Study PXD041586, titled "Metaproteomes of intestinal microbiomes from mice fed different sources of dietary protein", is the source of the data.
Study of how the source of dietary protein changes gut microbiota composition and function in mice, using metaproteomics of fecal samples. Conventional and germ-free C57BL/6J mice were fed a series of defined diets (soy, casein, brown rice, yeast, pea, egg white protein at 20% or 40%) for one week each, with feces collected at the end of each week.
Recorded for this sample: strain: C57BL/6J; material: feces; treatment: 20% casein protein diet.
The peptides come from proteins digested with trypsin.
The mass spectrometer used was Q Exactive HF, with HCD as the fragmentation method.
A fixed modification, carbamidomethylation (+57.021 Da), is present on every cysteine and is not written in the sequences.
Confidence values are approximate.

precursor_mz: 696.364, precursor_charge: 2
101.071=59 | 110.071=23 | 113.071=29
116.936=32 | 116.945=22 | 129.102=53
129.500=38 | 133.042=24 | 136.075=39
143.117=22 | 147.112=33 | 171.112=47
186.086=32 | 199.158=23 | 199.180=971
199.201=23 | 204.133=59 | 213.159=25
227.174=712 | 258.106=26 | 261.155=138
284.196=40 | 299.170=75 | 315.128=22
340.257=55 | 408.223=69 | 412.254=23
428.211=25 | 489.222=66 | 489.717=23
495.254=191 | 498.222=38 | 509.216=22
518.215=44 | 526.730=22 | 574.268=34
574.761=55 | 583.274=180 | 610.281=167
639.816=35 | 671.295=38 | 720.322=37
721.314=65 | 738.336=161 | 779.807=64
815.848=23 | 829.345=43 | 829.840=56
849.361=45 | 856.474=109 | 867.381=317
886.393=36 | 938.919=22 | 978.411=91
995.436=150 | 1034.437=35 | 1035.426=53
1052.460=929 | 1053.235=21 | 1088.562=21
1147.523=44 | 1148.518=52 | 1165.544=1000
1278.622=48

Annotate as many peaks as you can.
147.112 y1 | 204.133 y2 | 261.155 y3 | 408.223 y4 | 495.254 y5 | 610.281 y6 | 738.336 y7 | 867.381 y8 | 995.436 y9 | 498.222 y9^2+ | 1052.460 y10 | 526.730 y10^2+ | 1165.544 y11 | 583.274 y11^2+ | 1278.622 y12 | 639.816 y12^2+ | 227.174 b2 | 340.257 b3 | 129.102 y1-H2O | 720.322 y7-H2O | 721.314 y7-NH3 | 849.361 y8-H2O | 978.411 y9-NH3 | 489.222 y9-H2O^2+ | 1035.426 y10-NH3 | 518.215 y10-NH3^2+ | 1147.523 y11-H2O | 1148.518 y11-NH3 | 574.268 y11-H2O^2+ | 574.761 y11-NH3^2+ | 199.180 a2 | 143.117 int LG-CO | 171.112 int LG | 186.086 int GQ | 258.106 int QE | 284.196 int ILG | 299.170 int LGQ | 315.128 int GQE | 412.254 int ILGQ | 428.211 int LGQE | 101.071 immonium Q

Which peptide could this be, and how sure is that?
IILGQEQDSFGGK
Confidence: 0.99

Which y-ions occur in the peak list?
y1, y2, y3, y4, y5, y6, y7, y8, y9, y10, y11 and y12.

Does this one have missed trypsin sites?
Missed cleavages: none.